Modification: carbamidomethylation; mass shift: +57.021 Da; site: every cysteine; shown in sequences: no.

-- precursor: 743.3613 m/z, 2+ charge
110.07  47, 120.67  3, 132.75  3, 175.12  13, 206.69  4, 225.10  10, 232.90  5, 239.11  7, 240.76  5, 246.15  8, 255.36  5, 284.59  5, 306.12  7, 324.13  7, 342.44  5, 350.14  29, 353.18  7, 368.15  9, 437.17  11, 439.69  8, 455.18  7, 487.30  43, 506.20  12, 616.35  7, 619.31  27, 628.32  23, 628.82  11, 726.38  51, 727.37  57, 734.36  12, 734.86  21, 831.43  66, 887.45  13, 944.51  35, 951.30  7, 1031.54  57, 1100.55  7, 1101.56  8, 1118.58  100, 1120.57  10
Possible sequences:
#1 ETHSSLSQELQAR (99%)
Modified residues: none | Theoretical neutral mass: 1484.7219 Da | Mass error: -9.3 ppm | Intensity explained: 85% | Residues whose order the peaks leave open: E1-T2, S7-Q8, L10-Q11
Interpreted peaks: 110.07 = Imm-H | 175.12 = y1 | 225.10 = internal HS | 239.11 = internal TH | 246.15 = y2 | 350.14 = b3-H2O | 368.15 = b3 | 437.17 = b4-H2O | 455.18 = b4 | 487.30 = y4 | 616.35 = y5 | 619.31 = y11-H2O++ | 628.32 = y11++ | 726.38 = y6-H2O | 727.37 = y6-NH3 | 734.36 = parent-H2O++ | 734.86 = parent-NH3++ | 831.43 = y7 | 944.51 = y8 | 1031.54 = y9 | 1100.55 = y10-H2O | 1101.56 = y10-NH3 | 1118.58 = y10

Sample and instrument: Material from Homo sapiens was analysed. Fragment ions were generated by HCD.